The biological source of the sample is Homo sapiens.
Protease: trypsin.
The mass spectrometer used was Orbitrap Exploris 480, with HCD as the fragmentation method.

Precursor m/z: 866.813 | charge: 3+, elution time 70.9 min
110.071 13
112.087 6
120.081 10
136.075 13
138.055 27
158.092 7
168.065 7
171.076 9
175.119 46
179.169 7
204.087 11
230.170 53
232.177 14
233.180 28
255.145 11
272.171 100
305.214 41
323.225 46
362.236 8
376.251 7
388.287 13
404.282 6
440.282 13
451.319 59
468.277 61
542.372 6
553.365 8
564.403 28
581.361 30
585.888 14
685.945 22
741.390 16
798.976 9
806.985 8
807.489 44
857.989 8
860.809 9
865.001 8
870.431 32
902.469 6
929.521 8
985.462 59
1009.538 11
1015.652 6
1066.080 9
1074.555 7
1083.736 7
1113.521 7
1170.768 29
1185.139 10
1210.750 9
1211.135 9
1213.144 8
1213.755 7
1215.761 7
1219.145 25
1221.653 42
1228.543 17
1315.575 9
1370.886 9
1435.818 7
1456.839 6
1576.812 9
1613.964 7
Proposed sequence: (tmtpro)-YIC(cam)EN(deam)QDSISSK(tmtpro)LK(tmtpro) [very high]
Mods: a TMTpro tag on the N-terminus, carbamidomethylation on C3, deamidation on N5, a TMTpro tag on K12 and a TMTpro tag on K14 | Elemental formula: C95[13C]21H191N21[15N]6O36S | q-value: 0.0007 | Order not shown by the fragments: S11-K12
Identified fragments: b1 (468.277) | b5 (985.462) | y1 (451.319) | y9^2 (807.489) | tag ion (305.214) | b4 (870.431) | b2 (581.361) | y5 (1170.768) | y2 (564.403) | y7^2 (685.945) | b7 (1228.543) | b3 (741.390) | y5^2 (585.888) | a1 (440.282) | imm. Y (136.075) | y12^2 (1009.538) | b8 (1315.575) | prec-18^3 (860.809) | y13^2 (1066.080) | y7 (1370.886) | y9-17^2 (798.976) | a2 (553.365) | y11^2 (929.521) | y10^2 (865.001) | b6 (1113.521) | y4 (1083.736) | y9 (1613.964) | b13^2 (1074.555) | y4^2 (542.372)